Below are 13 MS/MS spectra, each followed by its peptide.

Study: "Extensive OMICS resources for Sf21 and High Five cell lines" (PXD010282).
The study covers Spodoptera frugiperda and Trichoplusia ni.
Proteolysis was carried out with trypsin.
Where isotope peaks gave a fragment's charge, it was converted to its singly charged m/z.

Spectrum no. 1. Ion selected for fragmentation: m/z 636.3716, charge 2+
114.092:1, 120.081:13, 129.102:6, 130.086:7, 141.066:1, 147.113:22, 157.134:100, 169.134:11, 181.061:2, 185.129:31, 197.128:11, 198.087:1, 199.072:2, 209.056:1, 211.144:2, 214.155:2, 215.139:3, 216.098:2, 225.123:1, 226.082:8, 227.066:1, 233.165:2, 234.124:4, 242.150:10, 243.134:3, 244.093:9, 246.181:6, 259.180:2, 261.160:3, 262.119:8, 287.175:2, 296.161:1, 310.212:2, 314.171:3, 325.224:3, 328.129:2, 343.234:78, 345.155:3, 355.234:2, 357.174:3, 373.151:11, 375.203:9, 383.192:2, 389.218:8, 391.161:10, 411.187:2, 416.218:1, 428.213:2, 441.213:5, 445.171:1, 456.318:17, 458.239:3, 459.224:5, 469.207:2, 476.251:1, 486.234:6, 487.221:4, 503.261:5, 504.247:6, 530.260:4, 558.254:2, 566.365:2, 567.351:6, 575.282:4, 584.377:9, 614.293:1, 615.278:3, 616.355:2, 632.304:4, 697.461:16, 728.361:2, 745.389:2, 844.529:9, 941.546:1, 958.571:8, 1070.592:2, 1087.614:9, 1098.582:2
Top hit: AIENFLQIPVK
Conf.: very strong
Formula: C60H98N14O16
Annotated peaks: 120.081 is imm(F); 129.102 is y1-H2O; 130.086 is y1-NH3; 147.113 is y1; 157.134 is a2; 169.134 is int. PV-CO; 185.129 is b2; 197.128 is int. PV; 211.144 is int. IP; 214.155 is int. LQ-CO; 215.139 is int. IE-CO; 216.098 is int. EN-CO; 225.123 is int. IE-H2O; 226.082 is int. EN-H2O; 233.165 is int. FL-CO; 234.124 is int. NF-CO; 242.150 is int. LQ; 243.134 is int. IE; 244.093 is int. EN; 246.181 is y2; 261.160 is int. FL; 262.119 is int. NF; 296.161 is b3-H2O; 310.212 is int. IPV; 314.171 is b3; 325.224 is y3-H2O; 343.234 is y3; 355.234 is int. LQI; 357.174 is int. IEN; 373.151 is int. ENF-H2O; 375.203 is int. NFL; 389.218 is int. FLQ; 391.161 is int. ENF; 411.187 is b4-NH3; 428.213 is b4; 456.318 is y4; 503.261 is int. NFLQ; 504.247 is int. IENF; 558.254 is b5-NH3; 567.351 is y5-NH3; 575.282 is b5; 584.377 is y5; 697.461 is y6; 844.529 is y7; 941.546 is y8-NH3; 958.571 is y8; 1070.592 is y9-NH3; 1087.614 is y9

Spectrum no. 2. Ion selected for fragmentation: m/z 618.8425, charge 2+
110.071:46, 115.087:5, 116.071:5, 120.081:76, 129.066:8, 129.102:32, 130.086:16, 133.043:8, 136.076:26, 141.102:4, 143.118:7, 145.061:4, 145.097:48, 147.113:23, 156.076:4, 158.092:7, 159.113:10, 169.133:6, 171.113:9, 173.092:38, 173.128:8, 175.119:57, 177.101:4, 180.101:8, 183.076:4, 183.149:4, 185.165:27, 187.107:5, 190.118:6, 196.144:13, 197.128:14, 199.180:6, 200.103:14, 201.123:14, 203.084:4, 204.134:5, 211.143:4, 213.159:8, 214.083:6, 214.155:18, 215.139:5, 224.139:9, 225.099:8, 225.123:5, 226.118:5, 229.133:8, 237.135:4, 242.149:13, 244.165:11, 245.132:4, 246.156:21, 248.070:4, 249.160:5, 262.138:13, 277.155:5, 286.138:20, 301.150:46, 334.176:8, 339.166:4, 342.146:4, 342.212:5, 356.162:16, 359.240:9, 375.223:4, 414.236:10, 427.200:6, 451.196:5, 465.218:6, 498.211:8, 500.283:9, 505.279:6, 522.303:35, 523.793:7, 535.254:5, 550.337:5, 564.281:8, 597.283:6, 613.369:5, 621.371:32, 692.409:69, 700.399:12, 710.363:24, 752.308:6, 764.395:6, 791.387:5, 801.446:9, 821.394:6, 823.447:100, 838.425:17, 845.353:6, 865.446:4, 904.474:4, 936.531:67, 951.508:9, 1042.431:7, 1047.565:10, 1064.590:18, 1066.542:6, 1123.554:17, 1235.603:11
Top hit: TAQLMAVYIAR
Conf.: very strong
Formula: C55H93N15O15S
Annotated peaks: 136.076 is imm(Y); 143.118 is int. AV-CO; 145.097 is a2; 158.092 is y1-NH3; 171.113 is int. AV; 173.092 is b2; 175.119 is y1; 200.103 is int. AQ; 203.084 is int. MA; 214.155 is int. QL-CO; 242.149 is int. QL; 245.132 is int. LM; 246.156 is y2; 249.160 is int. YI-CO; 277.155 is int. YI; 301.150 is b3; 334.176 is int. AVY; 342.212 is y3-NH3; 359.240 is y3; 414.236 is b4; 465.218 is int. MAVY; 505.279 is y4-NH3; 522.303 is y4; 621.371 is y5; 692.409 is y6; 823.447 is y7; 936.531 is y8; 1047.565 is y9-NH3; 1064.590 is y9

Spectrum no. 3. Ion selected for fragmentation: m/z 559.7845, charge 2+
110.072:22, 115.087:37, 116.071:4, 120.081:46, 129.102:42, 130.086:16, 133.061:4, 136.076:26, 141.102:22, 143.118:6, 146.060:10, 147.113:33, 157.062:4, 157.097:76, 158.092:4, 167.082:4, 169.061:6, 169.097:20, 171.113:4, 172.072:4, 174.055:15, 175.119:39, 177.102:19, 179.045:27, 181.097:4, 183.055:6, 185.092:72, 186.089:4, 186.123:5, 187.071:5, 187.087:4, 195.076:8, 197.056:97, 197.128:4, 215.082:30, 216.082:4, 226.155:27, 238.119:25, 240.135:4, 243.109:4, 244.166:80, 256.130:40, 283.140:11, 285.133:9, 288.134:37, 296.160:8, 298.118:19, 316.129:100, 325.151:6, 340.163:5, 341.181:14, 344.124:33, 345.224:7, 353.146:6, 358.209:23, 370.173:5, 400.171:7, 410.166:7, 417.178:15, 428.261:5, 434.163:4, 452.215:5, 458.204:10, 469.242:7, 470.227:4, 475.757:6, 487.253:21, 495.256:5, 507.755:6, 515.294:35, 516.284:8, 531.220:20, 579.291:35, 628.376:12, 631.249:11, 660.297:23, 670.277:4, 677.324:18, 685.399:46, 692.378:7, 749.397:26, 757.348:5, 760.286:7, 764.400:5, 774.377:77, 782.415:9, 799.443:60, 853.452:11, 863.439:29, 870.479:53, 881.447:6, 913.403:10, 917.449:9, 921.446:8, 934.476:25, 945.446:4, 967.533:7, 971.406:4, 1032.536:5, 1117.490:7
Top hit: SPANGISM[Oxidation]AVR
Conf.: very strong
Formula: C45H79N15O16S
Annotated peaks: 157.097 is a2; 158.092 is y1-NH3; 167.082 is b2-H2O; 175.119 is y1; 185.092 is b2; 238.119 is b3-H2O; 243.109 is int. ANG; 256.130 is b3; 283.140 is int. PAN; 340.163 is int. PANG; 345.224 is y3; 353.146 is b4-NH3; 370.173 is b4; 410.166 is b5-NH3; 428.261 is y4-CH4SO; 507.755 is y10-NH3++; 515.294 is y5-CH4SO; 579.291 is y5; 628.376 is y6-CH4SO; 685.399 is y7-CH4SO; 692.378 is y6; 749.397 is y7; 799.443 is y8-CH4SO; 863.439 is y8; 870.479 is y9-CH4SO; 917.449 is y9-NH3; 934.476 is y9; 967.533 is y10-CH4SO

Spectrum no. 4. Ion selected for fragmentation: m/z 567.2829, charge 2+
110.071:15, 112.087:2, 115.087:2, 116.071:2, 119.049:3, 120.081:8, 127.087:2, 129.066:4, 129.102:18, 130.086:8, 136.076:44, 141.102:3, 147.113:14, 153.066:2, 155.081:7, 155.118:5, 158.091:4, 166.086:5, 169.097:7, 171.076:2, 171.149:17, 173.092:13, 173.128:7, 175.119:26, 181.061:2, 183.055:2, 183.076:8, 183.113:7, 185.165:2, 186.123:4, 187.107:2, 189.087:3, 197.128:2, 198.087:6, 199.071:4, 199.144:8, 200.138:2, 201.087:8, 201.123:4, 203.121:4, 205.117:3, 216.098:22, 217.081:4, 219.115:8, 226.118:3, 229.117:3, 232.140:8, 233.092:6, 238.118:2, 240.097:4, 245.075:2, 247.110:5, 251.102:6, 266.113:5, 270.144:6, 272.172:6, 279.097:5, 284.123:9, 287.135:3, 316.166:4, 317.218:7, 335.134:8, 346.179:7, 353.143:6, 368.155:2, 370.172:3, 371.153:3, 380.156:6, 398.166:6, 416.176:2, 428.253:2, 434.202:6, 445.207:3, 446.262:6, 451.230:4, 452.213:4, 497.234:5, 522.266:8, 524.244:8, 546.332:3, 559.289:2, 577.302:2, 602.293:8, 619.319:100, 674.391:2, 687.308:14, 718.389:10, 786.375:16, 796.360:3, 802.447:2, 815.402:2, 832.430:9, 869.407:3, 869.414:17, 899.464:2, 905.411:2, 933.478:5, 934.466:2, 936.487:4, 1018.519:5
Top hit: EATNVPAFER
Conf.: very strong
Formula: C49H76N14O17
Annotated peaks: 112.087 is imm(R-NH3); 120.081 is imm(F); 158.091 is y1-NH3; 173.092 is a2; 175.119 is y1; 183.076 is b2-H2O; 201.087 is b2; 284.123 is b3-H2O; 287.135 is y2-NH3; 316.166 is int. PAF; 398.166 is b4-H2O; 416.176 is b4; 434.202 is y3-NH3; 445.207 is int. PAFE; 451.230 is y3; 497.234 is b5-H2O; 522.266 is y4; 602.293 is y5-NH3; 619.319 is y5; 718.389 is y6; 815.402 is y7-NH3; 832.430 is y7; 933.478 is y8

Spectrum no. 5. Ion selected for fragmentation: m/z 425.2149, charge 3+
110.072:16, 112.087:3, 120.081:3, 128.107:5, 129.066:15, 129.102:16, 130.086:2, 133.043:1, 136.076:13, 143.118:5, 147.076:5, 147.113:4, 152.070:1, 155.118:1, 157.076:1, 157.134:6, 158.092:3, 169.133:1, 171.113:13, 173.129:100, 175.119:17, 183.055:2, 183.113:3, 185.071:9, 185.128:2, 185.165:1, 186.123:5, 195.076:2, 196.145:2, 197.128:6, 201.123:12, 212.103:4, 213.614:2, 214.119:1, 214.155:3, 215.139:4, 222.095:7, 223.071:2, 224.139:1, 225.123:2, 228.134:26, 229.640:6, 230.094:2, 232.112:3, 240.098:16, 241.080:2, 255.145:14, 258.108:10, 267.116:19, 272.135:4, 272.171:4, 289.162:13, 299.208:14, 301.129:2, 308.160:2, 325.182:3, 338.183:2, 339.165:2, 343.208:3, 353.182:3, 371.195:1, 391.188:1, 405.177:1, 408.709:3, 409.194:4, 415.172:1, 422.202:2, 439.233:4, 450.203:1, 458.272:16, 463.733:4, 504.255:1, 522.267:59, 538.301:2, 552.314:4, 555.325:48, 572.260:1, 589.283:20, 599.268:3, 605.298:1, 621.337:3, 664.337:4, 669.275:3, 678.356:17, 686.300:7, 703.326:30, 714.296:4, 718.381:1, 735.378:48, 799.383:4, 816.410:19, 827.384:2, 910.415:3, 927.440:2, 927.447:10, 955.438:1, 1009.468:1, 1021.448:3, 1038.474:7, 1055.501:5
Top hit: SLEQLNYHNR
Conf.: very strong
Formula: C54H84N18O18
Annotated peaks: 110.072 is imm(H); 112.087 is imm(R-NH3); 136.076 is imm(Y); 158.092 is y1-NH3; 173.129 is a2; 175.119 is y1; 183.113 is b2-H2O; 201.123 is b2; 213.614 is y3++; 272.135 is y2-NH3; 289.162 is y2; 353.182 is int. LEQ-H2O; 371.195 is int. LEQ; 408.709 is y6++; 409.194 is y3-NH3; 415.172 is int. NYH; 572.260 is y4-NH3; 589.283 is y4; 686.300 is y5-NH3; 703.326 is y5; 799.383 is y6-NH3; 816.410 is y6; 927.440 is y7-NH3; 1055.501 is y8-H2O

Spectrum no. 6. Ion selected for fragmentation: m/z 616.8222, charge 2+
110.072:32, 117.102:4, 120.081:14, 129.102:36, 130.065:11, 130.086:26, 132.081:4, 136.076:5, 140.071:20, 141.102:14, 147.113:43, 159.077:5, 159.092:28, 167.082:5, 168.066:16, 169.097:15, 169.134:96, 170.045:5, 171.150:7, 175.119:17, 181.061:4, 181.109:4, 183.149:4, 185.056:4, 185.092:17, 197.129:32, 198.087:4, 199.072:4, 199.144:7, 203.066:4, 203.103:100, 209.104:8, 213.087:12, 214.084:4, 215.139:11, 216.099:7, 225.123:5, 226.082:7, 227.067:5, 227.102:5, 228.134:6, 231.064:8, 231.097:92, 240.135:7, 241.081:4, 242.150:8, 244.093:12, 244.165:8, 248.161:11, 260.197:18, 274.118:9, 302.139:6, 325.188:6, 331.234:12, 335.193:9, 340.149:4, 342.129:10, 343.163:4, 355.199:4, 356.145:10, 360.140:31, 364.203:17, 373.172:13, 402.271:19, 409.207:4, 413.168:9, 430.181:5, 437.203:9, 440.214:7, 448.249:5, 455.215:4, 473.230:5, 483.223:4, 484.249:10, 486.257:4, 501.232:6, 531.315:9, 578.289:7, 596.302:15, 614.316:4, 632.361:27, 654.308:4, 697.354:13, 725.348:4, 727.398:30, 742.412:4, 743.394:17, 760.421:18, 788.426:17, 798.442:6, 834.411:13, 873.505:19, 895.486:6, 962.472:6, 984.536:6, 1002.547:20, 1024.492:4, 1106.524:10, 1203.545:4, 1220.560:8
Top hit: TEELQTEAAIK
Conf.: very strong
Formula: C52H89N13O21
Annotated peaks: 129.102 is y1-H2O; 130.086 is y1-NH3; 147.113 is y1; 203.103 is a2; 213.087 is b2-H2O; 231.097 is b2; 260.197 is y2; 331.234 is y3; 342.129 is b3-H2O; 360.140 is b3; 373.172 is int. TEAA; 402.271 is y4; 455.215 is b4-H2O; 531.315 is y5; 632.361 is y6; 742.412 is y7-H2O; 743.394 is y7-NH3; 760.421 is y7; 873.505 is y8; 984.536 is y9-H2O; 1002.547 is y9

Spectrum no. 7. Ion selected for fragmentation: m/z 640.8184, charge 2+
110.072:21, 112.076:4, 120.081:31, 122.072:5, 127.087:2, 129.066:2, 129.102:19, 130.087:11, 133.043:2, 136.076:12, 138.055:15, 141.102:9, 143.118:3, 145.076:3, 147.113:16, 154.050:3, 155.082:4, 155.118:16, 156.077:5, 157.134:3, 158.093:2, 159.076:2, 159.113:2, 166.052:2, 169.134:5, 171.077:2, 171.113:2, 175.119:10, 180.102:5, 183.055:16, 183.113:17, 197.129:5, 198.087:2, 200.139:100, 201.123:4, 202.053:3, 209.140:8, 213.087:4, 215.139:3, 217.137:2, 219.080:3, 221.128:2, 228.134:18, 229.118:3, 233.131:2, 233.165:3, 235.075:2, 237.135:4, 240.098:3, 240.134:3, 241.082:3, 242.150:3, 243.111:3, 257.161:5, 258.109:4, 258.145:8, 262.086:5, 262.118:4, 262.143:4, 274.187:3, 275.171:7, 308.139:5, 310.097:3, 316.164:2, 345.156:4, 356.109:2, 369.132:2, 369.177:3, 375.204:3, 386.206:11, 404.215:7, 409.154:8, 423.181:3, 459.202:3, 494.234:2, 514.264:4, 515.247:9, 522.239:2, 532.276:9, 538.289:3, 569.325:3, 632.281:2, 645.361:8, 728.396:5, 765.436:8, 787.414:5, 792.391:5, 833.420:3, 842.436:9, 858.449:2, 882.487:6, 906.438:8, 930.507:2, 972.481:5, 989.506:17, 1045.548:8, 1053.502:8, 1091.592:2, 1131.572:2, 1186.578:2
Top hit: NIFNM[Oxidation]IQEQK
Conf.: very strong
Formula: C55H89N15O18S
Annotated peaks: 120.081 is imm(F); 129.102 is y1-H2O; 130.087 is y1-NH3; 147.113 is y1; 200.139 is a2; 228.134 is b2; 257.161 is y2-H2O; 258.145 is y2-NH3; 275.171 is y2; 375.204 is b3; 386.206 is y3-H2O; 404.215 is y3; 409.154 is int. FNM[Oxidation]; 514.264 is y4-H2O; 515.247 is y4-NH3; 522.239 is int. IFNM[Oxidation]; 532.276 is y4; 645.361 is y5; 728.396 is y6-CH4SO; 792.391 is y6; 842.436 is y7-CH4SO; 906.438 is y7; 989.506 is y8-CH4SO; 1053.502 is y8

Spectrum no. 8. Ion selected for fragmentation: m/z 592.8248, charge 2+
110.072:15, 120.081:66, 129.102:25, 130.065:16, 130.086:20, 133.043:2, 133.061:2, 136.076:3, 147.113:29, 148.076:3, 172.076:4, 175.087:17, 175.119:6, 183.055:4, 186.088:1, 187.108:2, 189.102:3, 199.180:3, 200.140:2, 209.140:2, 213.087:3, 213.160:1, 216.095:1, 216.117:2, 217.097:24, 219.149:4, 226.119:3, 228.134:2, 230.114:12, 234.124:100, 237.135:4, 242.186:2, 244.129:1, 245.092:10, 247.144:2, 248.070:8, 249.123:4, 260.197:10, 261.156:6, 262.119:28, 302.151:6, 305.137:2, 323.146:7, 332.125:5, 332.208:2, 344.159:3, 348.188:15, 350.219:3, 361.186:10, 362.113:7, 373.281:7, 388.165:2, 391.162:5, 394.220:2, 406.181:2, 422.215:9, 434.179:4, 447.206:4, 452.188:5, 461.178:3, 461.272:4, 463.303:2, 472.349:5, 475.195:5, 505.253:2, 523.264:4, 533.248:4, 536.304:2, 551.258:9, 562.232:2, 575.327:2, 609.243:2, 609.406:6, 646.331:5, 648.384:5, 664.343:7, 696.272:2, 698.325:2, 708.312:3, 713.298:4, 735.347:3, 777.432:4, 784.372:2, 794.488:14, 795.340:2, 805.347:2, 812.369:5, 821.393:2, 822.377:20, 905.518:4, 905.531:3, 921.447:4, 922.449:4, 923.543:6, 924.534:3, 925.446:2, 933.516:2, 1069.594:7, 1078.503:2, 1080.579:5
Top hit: NFEGQHVLIK
Conf.: very strong
Formula: C54H85N15O15
Annotated peaks: 110.072 is imm(H); 120.081 is imm(F); 129.102 is y1-H2O; 130.086 is y1-NH3; 147.113 is y1; 186.088 is int. GQ; 209.140 is int. HV-CO; 213.160 is int. VL; 234.124 is a2; 237.135 is int. HV; 242.186 is y2-H2O; 245.092 is b2-NH3; 260.197 is y2; 262.119 is b2; 323.146 is int. GQH; 350.219 is int. HVL; 373.281 is y3; 391.162 is b3; 422.215 is int. GQHV; 452.188 is int. EGQH; 463.303 is int. HVLI; 472.349 is y4; 609.406 is y5; 696.272 is b6-NH3; 713.298 is b6; 784.372 is a7; 794.488 is y7; 795.340 is b7-NH3; 812.369 is b7; 905.518 is y8-H2O; 925.446 is b8

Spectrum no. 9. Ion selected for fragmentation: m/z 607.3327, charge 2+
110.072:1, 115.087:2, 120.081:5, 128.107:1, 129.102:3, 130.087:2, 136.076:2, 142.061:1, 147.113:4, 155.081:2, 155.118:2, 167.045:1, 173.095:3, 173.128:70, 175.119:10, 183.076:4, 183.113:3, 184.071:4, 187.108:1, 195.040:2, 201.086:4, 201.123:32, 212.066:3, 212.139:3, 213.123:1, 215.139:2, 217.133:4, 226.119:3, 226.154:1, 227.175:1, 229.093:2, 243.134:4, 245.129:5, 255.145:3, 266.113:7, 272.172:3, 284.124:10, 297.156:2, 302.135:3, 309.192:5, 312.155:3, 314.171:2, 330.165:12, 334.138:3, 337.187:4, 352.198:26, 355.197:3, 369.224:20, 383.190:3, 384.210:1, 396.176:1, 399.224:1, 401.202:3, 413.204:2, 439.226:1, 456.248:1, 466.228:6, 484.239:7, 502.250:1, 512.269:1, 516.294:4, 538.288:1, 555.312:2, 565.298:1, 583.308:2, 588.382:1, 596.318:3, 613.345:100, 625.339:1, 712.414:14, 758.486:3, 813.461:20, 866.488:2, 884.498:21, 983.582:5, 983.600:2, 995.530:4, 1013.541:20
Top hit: SLEATVPFPPR
Conf.: very strong
Formula: C56H88N14O16
Annotated peaks: 120.081 is imm(F); 173.128 is a2; 175.119 is y1; 183.076 is int. EA-H2O; 183.113 is b2-H2O; 201.086 is int. EA; 201.123 is b2; 215.139 is int. LE-CO; 217.133 is int. PF-CO; 243.134 is int. LE; 245.129 is int. PF; 255.145 is y2-NH3; 272.172 is y2; 284.124 is int. EAT-H2O; 302.135 is int. EAT; 312.155 is b3-H2O; 314.171 is int. LEA; 330.165 is b3; 352.198 is y3-NH3; 369.224 is y3; 383.190 is b4-H2O; 401.202 is b4; 484.239 is b5-H2O; 502.250 is b5; 516.294 is y4; 583.308 is b6-H2O; 596.318 is y5-NH3; 613.345 is y5; 712.414 is y6; 813.461 is y7; 866.488 is y8-H2O; 884.498 is y8; 995.530 is y9-H2O; 1013.541 is y9

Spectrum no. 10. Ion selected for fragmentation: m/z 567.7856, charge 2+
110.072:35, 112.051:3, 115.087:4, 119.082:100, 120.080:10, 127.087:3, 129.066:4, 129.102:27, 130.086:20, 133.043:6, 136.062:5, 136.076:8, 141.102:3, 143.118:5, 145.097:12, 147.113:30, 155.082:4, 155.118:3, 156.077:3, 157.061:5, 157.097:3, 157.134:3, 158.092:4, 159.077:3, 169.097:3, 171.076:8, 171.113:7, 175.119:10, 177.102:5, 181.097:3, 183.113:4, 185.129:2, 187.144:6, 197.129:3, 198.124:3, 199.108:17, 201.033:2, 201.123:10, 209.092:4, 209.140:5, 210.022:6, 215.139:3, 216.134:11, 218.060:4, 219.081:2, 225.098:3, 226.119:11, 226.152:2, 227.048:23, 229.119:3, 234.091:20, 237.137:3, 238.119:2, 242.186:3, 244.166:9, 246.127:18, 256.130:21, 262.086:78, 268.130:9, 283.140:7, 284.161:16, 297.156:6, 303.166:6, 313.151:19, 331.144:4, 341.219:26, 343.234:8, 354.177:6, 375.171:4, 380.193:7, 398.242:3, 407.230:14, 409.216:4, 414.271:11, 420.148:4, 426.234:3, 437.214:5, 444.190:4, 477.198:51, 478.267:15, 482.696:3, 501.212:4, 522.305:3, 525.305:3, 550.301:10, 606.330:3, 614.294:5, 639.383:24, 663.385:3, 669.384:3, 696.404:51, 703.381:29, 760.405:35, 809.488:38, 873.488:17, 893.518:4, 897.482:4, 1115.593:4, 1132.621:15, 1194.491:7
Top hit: TC[Carbamidomethyl]LGPQAM[Oxidation]LK
Conf.: very strong
Formula: C47H83N13O15S2
Annotated peaks: 129.102 is y1-H2O; 130.086 is y1-NH3; 133.043 is imm(C(cam)); 147.113 is y1; 234.091 is a2; 242.186 is y2-H2O; 262.086 is b2; 283.140 is int. GPQ; 297.156 is int. PQA; 331.144 is int. C[Carbamidomethyl]LG; 343.234 is y3-CH4SO; 354.177 is int. GPQA; 375.171 is b3; 407.230 is y3; 414.271 is y4-CH4SO; 444.190 is int. PQAM[Oxidation]; 478.267 is y4; 606.330 is y5; 639.383 is y6-CH4SO; 696.404 is y7-CH4SO; 703.381 is y6; 760.405 is y7; 809.488 is y8-CH4SO; 873.488 is y8

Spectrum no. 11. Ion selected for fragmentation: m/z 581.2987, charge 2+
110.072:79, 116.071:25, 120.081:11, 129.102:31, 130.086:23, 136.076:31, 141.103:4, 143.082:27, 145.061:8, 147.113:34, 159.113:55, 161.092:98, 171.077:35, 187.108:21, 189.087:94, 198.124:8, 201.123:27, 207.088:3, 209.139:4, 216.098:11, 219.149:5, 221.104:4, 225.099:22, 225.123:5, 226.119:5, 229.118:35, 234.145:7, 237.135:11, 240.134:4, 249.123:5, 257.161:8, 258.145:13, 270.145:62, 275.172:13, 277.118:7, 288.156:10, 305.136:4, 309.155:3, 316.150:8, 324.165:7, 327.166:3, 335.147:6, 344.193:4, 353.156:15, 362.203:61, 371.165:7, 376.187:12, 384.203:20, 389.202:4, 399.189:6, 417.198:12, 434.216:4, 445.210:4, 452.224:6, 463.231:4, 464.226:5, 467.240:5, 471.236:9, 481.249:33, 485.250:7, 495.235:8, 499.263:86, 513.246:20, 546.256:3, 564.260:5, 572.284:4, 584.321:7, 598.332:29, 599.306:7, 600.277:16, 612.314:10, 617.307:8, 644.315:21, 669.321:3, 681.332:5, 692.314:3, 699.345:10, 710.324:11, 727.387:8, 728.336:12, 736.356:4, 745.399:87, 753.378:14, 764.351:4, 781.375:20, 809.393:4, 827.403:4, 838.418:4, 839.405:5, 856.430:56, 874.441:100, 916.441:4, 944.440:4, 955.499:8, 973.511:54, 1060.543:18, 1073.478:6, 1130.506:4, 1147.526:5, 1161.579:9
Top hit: TSVEFVHSQK
Conf.: very strong
Formula: C51H80N14O17
Annotated peaks: 110.072 is imm(H); 120.081 is imm(F); 129.102 is y1-H2O; 130.086 is y1-NH3; 147.113 is y1; 159.113 is int. SV-CO; 161.092 is a2; 171.077 is b2-H2O; 187.108 is int. SV; 189.087 is b2; 201.123 is int. VE-CO; 207.088 is int. HS-H2O; 209.139 is int. VH-CO; 216.098 is int. SQ; 225.099 is int. HS; 229.118 is int. VE; 237.135 is int. VH; 249.123 is int. EF-CO; 257.161 is y2-H2O; 258.145 is y2-NH3; 270.145 is b3-H2O; 275.172 is y2; 277.118 is int. EF; 288.156 is b3; 316.150 is int. SVE; 324.165 is int. VHS; 335.147 is int. HSQ-H2O; 344.193 is y3-H2O; 353.156 is int. HSQ; 362.203 is y3; 376.187 is int. VEF; 384.203 is int. FVH; 389.202 is a4; 399.189 is b4-H2O; 417.198 is b4; 452.224 is int. VHSQ; 471.236 is int. FVHS; 481.249 is y4-H2O; 499.263 is y4; 513.246 is int. EFVH; 546.256 is b5-H2O; 598.332 is y5; 727.387 is y6-H2O; 745.399 is y6; 856.430 is y7-H2O; 874.441 is y7; 955.499 is y8-H2O; 973.511 is y8; 1060.543 is y9

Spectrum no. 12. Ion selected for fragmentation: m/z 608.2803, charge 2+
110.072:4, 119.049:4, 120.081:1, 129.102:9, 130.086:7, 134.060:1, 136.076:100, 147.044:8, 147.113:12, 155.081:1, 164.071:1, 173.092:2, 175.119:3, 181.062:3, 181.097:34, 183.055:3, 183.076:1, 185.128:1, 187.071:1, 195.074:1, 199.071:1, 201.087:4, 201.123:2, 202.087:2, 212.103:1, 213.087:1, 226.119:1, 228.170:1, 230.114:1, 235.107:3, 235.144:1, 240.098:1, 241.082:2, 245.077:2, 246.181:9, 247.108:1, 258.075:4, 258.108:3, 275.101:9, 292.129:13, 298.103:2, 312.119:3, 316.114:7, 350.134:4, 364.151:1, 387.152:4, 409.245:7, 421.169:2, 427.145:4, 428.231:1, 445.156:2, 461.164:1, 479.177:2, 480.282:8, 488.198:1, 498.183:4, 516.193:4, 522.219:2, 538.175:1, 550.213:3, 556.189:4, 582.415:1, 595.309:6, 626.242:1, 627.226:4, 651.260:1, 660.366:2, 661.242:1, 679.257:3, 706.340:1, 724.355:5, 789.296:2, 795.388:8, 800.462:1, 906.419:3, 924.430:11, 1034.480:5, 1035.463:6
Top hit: YQEAEDAYVK
Conf.: very strong
Formula: C54H78N12O20
Annotated peaks: 129.102 is y1-H2O; 130.086 is y1-NH3; 136.076 is imm(Y); 147.113 is y1; 173.092 is int. EA-CO; 183.076 is int. EA-H2O; 187.071 is int. DA; 201.087 is int. EA; 228.170 is y2-H2O; 230.114 is int. QE-CO; 235.107 is int. AY; 240.098 is int. QE-H2O; 245.077 is int. ED; 246.181 is y2; 258.108 is int. QE; 275.101 is b2-NH3; 292.129 is b2; 298.103 is int. AED-H2O; 316.114 is int. AED; 350.134 is int. DAY; 387.152 is int. AEDA; 409.245 is y3; 421.169 is b3; 445.156 is int. EAED; 479.177 is int. EDAY; 480.282 is y4; 595.309 is y5; 706.340 is y6-H2O; 724.355 is y6; 795.388 is y7; 906.419 is y8-H2O; 924.430 is y8; 1034.480 is y9-H2O; 1035.463 is y9-NH3

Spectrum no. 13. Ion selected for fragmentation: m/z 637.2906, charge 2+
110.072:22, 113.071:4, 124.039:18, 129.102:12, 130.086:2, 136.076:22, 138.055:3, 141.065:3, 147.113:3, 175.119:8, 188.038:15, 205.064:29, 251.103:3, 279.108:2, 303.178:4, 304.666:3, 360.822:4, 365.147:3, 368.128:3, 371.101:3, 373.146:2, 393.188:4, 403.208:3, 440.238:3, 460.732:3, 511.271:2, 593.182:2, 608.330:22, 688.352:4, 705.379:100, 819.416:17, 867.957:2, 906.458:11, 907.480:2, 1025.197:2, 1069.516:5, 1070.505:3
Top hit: GM[Oxidation]YSNPPAHGAR
Conf.: very strong
Formula: C53H80N18O17S
Annotated peaks: 110.072 is imm(H); 136.076 is imm(Y); 141.065 is b2-CH4SO; 175.119 is y1; 205.064 is b2; 251.103 is int. YS; 303.178 is y3; 304.666 is y6++; 365.147 is int. YSN; 368.128 is b3; 403.208 is int. PPAH; 440.238 is y4; 511.271 is y5; 608.330 is y6; 688.352 is y7-NH3; 705.379 is y7; 819.416 is y8; 906.458 is y9; 1069.516 is y10